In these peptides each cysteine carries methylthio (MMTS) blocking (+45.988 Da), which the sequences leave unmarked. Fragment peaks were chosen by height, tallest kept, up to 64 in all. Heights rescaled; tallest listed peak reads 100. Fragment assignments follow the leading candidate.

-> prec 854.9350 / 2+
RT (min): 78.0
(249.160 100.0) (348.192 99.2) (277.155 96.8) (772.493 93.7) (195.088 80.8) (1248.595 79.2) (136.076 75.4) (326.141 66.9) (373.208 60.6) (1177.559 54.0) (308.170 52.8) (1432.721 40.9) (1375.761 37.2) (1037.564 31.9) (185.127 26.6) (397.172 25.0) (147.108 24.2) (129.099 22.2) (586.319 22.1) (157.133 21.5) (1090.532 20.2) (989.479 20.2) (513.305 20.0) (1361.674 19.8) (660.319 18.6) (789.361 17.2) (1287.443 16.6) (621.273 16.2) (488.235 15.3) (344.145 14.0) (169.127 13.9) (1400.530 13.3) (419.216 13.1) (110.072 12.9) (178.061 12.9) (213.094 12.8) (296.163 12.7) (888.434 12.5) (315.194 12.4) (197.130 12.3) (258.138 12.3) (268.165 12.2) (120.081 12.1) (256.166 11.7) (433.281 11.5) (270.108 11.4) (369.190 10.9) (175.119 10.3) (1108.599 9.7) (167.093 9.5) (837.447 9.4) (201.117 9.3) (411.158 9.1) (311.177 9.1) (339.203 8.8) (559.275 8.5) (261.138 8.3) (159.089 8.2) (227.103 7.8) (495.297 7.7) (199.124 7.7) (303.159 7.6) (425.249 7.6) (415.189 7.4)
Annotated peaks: 373.21: y3, 488.24: y4, 559.28: y5, 660.32: y6, 789.36: y7, 888.43: y8, 989.48: y9, 1090.53: y10, 1177.56: y11, 1248.60: y12, 1361.67: y13, 1432.72: y14, 277.16: b2, 348.19: b3, 249.16: a2, 157.13: int. IA-CO, 185.13: int. IA, 227.10: int. PE, 256.17: int. AIA, 136.08: immonium Y
First choice: YIAIASTTVETADPEK [99%]
Monoisotopic mass: 1707.8567 Da; Error: -0.7 ppm; Share of listed intensity explained: 49%; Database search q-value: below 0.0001; Order not fixed by the main ion series: Y1-I2, P14-K16

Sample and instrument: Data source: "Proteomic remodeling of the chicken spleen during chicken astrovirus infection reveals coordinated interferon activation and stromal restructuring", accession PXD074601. The origin of the sample is Gallus gallus. Recorded for this sample: strain: specific-pathogen-free White Leghorn; material: spleen; time: 4 days post-infection. Proteolysis was carried out with trypsin. Data were collected on Q Exactive.